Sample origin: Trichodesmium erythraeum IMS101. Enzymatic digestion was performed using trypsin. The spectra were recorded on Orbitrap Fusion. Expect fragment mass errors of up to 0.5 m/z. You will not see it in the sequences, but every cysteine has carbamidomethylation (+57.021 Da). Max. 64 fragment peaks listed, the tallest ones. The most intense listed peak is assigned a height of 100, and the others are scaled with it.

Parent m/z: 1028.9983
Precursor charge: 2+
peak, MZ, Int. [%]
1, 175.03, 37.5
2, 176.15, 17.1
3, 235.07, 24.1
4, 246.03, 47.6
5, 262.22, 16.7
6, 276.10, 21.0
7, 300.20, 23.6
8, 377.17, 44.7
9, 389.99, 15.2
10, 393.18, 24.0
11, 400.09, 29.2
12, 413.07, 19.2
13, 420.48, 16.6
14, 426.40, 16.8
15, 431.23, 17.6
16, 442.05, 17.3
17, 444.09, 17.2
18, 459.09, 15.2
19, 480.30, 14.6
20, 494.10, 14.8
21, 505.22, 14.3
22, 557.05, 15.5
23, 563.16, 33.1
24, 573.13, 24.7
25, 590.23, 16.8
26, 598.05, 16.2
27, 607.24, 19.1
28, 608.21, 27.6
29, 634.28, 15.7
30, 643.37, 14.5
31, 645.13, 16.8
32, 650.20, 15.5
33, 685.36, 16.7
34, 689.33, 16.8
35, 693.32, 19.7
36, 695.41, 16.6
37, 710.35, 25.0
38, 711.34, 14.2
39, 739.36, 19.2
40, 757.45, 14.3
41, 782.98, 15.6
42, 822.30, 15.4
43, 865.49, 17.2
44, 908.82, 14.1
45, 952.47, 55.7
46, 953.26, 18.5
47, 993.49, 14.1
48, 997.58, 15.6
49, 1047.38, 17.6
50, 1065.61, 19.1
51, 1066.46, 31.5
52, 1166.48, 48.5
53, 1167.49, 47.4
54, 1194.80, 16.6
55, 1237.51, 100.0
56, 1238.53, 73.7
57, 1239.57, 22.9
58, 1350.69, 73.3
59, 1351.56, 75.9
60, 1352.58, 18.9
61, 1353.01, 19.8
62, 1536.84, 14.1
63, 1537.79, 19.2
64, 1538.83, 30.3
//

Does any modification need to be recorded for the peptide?
No, none to report.

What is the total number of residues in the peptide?
17 residues in total.

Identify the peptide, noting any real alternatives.
MNFQSVIATLNQFWSDR (prob. 99%)

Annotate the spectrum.
175.03 [y1 +R]; 377.17 [y3 +SD]; 563.16 [y4 +W]; 710.35 [y5 +F]; 952.47 [y7 +NQ]; 1065.61 [y8 +L]; 1166.48 [y9 +T]; 1237.51 [y10 +A]; 1350.69 [y11 +I]; 1536.84 [y13 +SV]; 246.03 [b2 +MN]; 393.18 [b3 +F]; 608.21 [b5 +QS]; 693.32 [y5-NH3]; 1047.38 [y8-H2O]; 590.23 [b5-H2O]; 689.33 [b6-H2O]; 711.34 [y5 isotope]; 1238.53 [y10 isotope]; 1351.56 [y11 isotope]

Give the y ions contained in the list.
y1, y3, y4, y5, y7, y8, y9, y10, y11 and y13.

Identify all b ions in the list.
b2, b3 and b5.

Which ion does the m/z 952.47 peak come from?
The peak at m/z 952.47 is assigned to y7, which represents the last 7 residues (NQFWSDR), charge 1+.